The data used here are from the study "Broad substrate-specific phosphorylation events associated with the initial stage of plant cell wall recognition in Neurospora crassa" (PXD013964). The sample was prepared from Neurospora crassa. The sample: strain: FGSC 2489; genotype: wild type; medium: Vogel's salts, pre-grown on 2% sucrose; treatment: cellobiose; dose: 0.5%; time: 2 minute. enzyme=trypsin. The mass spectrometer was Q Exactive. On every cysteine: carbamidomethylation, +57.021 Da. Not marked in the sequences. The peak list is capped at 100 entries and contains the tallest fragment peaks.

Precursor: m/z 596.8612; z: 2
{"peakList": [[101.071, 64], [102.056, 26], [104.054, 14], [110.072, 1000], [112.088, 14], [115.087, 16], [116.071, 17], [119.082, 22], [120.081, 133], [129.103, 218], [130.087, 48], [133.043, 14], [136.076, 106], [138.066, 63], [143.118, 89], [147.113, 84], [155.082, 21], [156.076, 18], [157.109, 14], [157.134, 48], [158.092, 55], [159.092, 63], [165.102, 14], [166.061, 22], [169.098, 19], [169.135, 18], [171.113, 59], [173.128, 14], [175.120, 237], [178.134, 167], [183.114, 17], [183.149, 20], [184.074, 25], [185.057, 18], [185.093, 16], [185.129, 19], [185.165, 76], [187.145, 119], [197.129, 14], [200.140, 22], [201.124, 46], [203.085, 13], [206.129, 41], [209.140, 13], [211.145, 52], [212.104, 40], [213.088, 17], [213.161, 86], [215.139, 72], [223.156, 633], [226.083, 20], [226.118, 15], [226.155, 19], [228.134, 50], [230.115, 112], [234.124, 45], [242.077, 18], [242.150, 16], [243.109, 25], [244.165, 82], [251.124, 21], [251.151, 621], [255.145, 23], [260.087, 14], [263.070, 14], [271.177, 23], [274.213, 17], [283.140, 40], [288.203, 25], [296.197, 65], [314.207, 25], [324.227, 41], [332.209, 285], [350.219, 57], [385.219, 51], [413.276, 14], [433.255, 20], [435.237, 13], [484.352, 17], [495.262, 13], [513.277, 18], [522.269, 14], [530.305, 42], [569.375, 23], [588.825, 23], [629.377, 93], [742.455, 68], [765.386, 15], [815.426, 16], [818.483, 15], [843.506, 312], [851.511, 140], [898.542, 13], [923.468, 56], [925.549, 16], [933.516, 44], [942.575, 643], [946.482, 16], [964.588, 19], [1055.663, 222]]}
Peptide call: HLVTLVQNLR (confidence 99%)
Chemical formula: C53H93N17O14; Share of listed intensity explained: 67%; From protein: DNA-directed RNA polymerase subunit beta (NCU05120, Q7RYF4); Protein positions: 648-657
Fragment assignments: [(101.07, "imm(Q)"), (110.07, "imm(H)"), (112.09, "imm(R-NH3)"), (157.11, "y1-H2O"), (158.09, "y1-NH3"), (173.13, "internal-VT-CO"), (175.12, "y1"), (183.11, "internal-VT-H2O"), (185.17, "internal-LV-CO"), (187.15, "internal-TL-CO"), (197.13, "internal-TL-H2O"), (200.14, "internal-VQ-CO"), (201.12, "internal-VT"), (213.16, "internal-LV"), (215.14, "internal-TL"), (223.16, "a2"), (228.13, "internal-VQ"), (243.11, "internal-QN"), (251.15, "b2"), (271.18, "y2-NH3"), (288.20, "y2"), (296.20, "internal-LVT-H2O"), (314.21, "internal-LVT"), (332.21, "b6++"), (350.22, "b3"), (385.22, "y3-NH3"), (413.28, "internal-VTLV"), (433.26, "b4-H2O"), (513.28, "y4-NH3"), (530.31, "y4"), (629.38, "y5"), (742.46, "y6"), (843.51, "y7"), (925.55, "y8-NH3"), (942.58, "y8"), (1055.66, "y9")]